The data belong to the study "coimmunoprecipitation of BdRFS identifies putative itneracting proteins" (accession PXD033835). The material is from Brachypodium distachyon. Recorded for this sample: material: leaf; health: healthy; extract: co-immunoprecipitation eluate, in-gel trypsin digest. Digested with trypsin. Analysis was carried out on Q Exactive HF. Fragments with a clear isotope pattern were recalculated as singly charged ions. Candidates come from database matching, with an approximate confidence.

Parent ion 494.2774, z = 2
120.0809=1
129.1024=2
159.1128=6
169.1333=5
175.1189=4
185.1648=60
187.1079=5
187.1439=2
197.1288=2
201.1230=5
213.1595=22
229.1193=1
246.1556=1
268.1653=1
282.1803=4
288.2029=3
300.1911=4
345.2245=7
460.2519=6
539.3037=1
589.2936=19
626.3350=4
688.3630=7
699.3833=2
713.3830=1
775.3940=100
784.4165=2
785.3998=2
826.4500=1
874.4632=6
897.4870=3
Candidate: LVSVEDVAR
Match probability: 0.99
Molecular formula: C42H74N12O15 | Monoisotopic mass: 986.5397 Da | Explained intensity: 89% | Cleavages seen: 8 of 8 | Protein match: phosphoglucomutase (alpha-D-glucose-1,6-bisphosphate-dependent) (LOC100838190, A0A0Q3JDL9) | Position in protein: 447-455 | Taxon: Brachypodium distachyon | Observed mass: 986.540 Da
Ion assignments:
120.0809=1 unknown
129.1024=2 unknown
159.1128=6 internal VS-28
169.1333=5 unknown
175.1189=4 y1
185.1648=60 a2
187.1079=5 internal VS
187.1439=2 unknown
197.1288=2 unknown
201.1230=5 internal VE-28
213.1595=22 b2
229.1193=1 internal VE
246.1556=1 y2
268.1653=1 unknown
282.1803=4 b3-18
288.2029=3 unknown
300.1911=4 b3
345.2245=7 y3
460.2519=6 y4
539.3037=1 unknown
589.2936=19 y5
626.3350=4 unknown
688.3630=7 y6
699.3833=2 unknown
713.3830=1 unknown
775.3940=100 y7
784.4165=2 unknown
785.3998=2 unknown
826.4500=1 unknown
874.4632=6 y8
897.4870=3 unknown